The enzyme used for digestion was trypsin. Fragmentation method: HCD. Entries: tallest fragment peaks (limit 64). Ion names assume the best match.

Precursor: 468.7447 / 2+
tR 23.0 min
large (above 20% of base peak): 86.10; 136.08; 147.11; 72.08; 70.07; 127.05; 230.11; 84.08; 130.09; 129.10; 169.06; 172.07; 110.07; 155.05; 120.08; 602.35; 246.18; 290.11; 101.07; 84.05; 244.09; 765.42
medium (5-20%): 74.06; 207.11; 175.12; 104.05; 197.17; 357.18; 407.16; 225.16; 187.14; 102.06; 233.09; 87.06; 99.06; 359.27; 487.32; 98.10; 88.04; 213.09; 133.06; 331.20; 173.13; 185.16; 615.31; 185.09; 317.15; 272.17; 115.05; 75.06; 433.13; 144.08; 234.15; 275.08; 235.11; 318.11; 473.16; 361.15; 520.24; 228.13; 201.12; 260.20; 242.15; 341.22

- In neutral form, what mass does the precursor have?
  Subtract 1.00728 from the m/z and multiply the result by 2: 935.475 Da.

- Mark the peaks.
  147.11 [y1], 246.18 [y2], 359.27 [y3], 487.32 [y4], 602.35 [y5], 765.42 [y6], 172.07 [b2], 129.10 [y1-18], 130.09 [y1-17], 155.05 [b2-17], 318.11 [b3-17], 433.13 [b4-17], 144.08 [a2], 242.15 [internal QL], 244.09 [internal DQ], 341.22 [internal QLV], 357.18 [internal DQL], 407.16 [internal YDQ], 520.24 [internal YDQL], 72.08 [imm(V)], 84.05 [imm(Q-17)], 84.08 [imm(K-17)], 86.10 [imm(L/I)], 87.06 [imm(N)], 88.04 [imm(D)], 101.07 [imm(Q)], 136.08 [imm(Y)]

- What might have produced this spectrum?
  GNYDQLVK
Probability: 0.99
Other candidates: n/a

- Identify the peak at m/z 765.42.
  m/z 765.42 = y6; the last 6 residues (YDQLVK), charge 1+.